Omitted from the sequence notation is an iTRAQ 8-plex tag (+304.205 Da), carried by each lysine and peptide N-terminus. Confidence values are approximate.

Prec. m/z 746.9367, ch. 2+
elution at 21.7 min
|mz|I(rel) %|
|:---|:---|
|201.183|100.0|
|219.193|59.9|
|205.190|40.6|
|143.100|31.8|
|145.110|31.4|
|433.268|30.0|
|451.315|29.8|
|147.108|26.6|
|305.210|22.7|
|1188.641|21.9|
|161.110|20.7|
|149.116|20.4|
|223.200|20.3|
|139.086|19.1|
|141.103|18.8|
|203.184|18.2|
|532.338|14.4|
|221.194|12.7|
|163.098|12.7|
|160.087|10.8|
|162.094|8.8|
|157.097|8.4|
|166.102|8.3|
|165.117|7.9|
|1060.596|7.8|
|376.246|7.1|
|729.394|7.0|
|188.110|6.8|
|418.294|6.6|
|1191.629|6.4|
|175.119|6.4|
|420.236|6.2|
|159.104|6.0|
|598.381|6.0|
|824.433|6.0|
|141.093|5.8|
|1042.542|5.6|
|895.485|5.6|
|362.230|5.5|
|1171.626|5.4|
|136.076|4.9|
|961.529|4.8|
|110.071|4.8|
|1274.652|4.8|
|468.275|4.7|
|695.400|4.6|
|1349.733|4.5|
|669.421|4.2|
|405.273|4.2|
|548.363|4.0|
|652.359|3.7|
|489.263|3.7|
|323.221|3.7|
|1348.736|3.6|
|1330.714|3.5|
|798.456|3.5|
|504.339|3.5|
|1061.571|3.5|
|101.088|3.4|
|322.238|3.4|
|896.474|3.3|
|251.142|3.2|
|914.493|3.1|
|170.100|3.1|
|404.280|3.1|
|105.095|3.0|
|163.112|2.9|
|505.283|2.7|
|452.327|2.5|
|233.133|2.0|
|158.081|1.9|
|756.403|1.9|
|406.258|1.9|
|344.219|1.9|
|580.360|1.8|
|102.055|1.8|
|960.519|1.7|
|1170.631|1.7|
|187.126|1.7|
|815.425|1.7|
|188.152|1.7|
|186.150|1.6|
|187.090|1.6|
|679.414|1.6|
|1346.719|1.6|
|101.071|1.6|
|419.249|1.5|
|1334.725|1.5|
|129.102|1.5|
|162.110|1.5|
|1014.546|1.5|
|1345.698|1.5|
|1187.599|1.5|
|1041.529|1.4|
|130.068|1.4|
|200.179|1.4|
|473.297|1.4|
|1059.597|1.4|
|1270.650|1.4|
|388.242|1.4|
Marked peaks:
y1: 451.315
y2: 598.381
y3: 669.421
y4: 798.456
y5: 961.529
y6: 1060.596
b1: 433.268
b2: 532.338
b3: 695.400
b4: 824.433
b5: 895.485
b6: 1042.542
a1: 405.273
a2: 504.339
a6: 1014.546
imm. Q: 101.071
imm. E: 102.055
imm. Y: 136.076
tag ion: 305.210
Sequences that fit:
1. QVYEAFK - 0.99
Calculated monoisotopic mass: 1491.8547 Da; Mass error: +2.8 ppm; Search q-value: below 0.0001; Species: Acanthochromis polyacanthus; Stretches of unproven order: none

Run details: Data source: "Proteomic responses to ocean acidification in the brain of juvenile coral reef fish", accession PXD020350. The sample derives from Acanthochromis polyacanthus. Sample details: material: whole brain; time: juvenile, 5 weeks old; extract: protein, tryptic peptides, SCX fractionated; mixed channels: control and elevated CO2 (short-term, long-term, inter-generational) for sensitive and tolerant parental phenotypes. Digested with trypsin. The mass spectrometer used for acquisition was Q Exactive HF.